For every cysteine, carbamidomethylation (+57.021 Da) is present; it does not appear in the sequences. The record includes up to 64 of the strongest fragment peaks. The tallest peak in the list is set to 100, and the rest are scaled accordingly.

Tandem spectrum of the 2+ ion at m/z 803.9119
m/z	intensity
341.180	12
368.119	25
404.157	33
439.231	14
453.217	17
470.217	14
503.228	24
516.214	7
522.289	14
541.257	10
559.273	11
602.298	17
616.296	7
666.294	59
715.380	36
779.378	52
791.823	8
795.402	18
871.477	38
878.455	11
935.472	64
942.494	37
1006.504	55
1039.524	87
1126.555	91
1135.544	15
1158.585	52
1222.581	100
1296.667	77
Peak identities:
404.157  y3 +M[Oxidation]TH
503.228  y4 +V
666.294  y5 +Y
779.378  y6 +I
878.455  y7 +V
935.472  y8 +G
1006.504  y9 +A
1135.544  y10 +E
1222.581  y11 +S
439.231  y4-CH4SO
602.298  y5-CH4SO
715.380  y6-CH4SO
559.273  y10-H2O++
1158.585  y11-CH4SO
795.402  precursor-NH3++
Sequence: ISALSEAGVIYVM[Oxidation]TH, probability 0.80 / ISALSEAGVIYVMTH[Oxidation], probability 0.15
The peaks do not settle the modification site.
Neutral mass: 1605.809 Da

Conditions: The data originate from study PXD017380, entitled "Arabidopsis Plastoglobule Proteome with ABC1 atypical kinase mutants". Species sampled: Arabidopsis thaliana. Recorded for this sample: strain: Col-0; time: 2.5 weeks growth; medium: soil, 16 hour photoperiod. For digestion, trypsin was used. Measured on Q Exactive.